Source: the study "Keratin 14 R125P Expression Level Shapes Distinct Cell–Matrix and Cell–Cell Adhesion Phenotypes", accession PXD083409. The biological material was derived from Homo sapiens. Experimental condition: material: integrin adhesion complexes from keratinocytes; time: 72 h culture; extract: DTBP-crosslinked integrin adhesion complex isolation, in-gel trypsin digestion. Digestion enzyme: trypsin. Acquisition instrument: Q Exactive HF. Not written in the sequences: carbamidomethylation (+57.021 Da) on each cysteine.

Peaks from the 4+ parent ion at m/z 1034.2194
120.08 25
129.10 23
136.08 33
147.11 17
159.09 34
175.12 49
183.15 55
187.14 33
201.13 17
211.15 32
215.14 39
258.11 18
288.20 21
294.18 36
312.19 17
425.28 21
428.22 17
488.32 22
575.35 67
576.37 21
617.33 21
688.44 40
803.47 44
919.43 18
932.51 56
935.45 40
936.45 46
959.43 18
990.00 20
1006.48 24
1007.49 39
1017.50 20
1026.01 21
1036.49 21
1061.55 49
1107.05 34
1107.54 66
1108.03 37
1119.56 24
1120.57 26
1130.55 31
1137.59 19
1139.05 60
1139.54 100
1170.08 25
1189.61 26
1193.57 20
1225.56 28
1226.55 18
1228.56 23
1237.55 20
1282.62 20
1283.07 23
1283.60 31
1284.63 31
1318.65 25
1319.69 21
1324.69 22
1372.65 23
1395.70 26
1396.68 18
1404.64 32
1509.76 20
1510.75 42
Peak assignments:
175.12: y1
187.14: a2
215.14: b2
288.20: y2
294.18: b3-18
312.19: b3
425.28: b4
488.32: y4
575.35: y5
688.44: y6
803.47: y7
932.51: y8
1061.55: y9
1107.05: y19-64(2+)
1107.54: y19-64(2+) iso1
1139.05: y19(2+)
1139.54: y19(2+) iso1
1189.61: y10
1228.56: b11
1318.65: y11
Top hit: LTPLPEDNSM[Oxidation]NVDQDGDPSDRM[Oxidation]EVQEQEEDISSLIR
Probability: 90%
Mods: oxidation on M10 and oxidation on M22
Chemical formula: C167H269N47O71S2
Precursor mass error: +3.9 ppm
Share of listed intensity explained: 42%
Backbone bonds with an ion: 15 of 35
Source protein: DNA-dependent protein kinase catalytic subunit (PRKDC, P78527)
Location: 3197-3232
Species: Homo sapiens
Order not shown by the fragments: L1-T2, P5-N11, V12-D17, P18-Q25, S33-L34